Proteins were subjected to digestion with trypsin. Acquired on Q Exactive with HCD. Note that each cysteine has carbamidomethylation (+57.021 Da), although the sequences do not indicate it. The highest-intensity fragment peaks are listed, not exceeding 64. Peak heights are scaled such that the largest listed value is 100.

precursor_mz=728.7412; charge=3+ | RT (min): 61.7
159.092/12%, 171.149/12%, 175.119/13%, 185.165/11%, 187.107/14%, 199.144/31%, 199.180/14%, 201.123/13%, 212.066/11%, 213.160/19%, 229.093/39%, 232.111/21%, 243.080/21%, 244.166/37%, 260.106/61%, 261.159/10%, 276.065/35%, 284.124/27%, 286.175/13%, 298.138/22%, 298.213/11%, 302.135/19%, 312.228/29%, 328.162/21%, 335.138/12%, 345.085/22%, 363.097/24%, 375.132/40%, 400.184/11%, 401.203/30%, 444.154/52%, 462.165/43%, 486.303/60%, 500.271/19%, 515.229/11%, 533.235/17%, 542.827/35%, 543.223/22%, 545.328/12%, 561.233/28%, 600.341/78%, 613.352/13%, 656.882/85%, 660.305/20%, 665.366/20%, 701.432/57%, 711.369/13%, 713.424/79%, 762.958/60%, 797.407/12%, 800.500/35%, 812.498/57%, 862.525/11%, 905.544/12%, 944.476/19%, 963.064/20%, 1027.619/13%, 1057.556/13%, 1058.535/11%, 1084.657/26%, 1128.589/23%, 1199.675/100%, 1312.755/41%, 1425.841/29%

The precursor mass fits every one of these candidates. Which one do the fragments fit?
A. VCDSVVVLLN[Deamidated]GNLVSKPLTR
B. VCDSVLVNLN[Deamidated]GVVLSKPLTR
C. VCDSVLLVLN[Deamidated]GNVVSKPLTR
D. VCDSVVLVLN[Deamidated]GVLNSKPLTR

VCDSVVVLLN[Deamidated]GNLVSKPLTR, choice A.

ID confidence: 99%
Peak assignments: 171.149 int VV-CO; 175.119 y1; 185.165 int VL-CO; 187.107 int SV; 199.144 int VV; 213.160 int VL; 232.111 a2; 260.106 b2; 276.065 int CD; 284.124 int DSV-H2O; 286.175 int SVV; 298.213 int VVV; 302.135 int DSV; 312.228 int VVL; 345.085 int CDS-H2O; 363.097 int CDS; 375.132 b3; 400.184 int LN[Deamidated]GN; 401.203 int DSVV; 444.154 b4-H2O; 462.165 b4; 486.303 y4; 533.235 a5; 542.827 y10++; 543.223 b5-H2O; 561.233 b5; 600.341 y11++; 656.882 y12++; 660.305 b6; 701.432 y6; 713.424 y13++; 762.958 y14++; 800.500 y7; 812.498 y15++; 905.544 y17++; 963.064 y18++; 1027.619 y9; 1084.657 y10; 1199.675 y11; 1312.755 y12; 1425.841 y13